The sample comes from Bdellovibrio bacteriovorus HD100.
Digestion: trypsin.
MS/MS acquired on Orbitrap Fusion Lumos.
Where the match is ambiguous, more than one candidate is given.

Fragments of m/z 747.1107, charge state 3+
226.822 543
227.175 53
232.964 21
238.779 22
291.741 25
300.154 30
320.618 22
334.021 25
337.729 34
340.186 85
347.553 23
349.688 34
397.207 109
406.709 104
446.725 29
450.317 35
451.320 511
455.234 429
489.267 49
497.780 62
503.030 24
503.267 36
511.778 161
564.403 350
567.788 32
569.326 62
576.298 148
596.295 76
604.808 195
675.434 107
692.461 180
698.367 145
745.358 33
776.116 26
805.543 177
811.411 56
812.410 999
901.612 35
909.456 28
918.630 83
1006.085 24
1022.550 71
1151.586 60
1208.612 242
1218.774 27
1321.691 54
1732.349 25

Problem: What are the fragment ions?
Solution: 227.175 -> internal IL | 300.154 -> internal LEG | 340.186 -> internal PLE | 397.207 -> internal PLEG | 451.320 -> y1 | 564.403 -> y2 | 569.326 -> b2 | 675.434 -> y3-NH3 | 692.461 -> y3 | 698.367 -> b3 | 805.543 -> y4 | 812.410 -> b4 | 901.612 -> y5-NH3 | 909.456 -> b5 | 918.630 -> y5 | 1022.550 -> b6 | 1151.586 -> b7 | 1208.612 -> b8 | 1321.691 -> b9

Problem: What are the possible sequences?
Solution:
1. (+304.21)-TYENPLEGILLQLK(+304.21), probability 0.99

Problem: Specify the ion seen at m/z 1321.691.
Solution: m/z 1321.691 corresponds to b9, i.e. the first 9 residues (TYENPLEGI), charge 1+.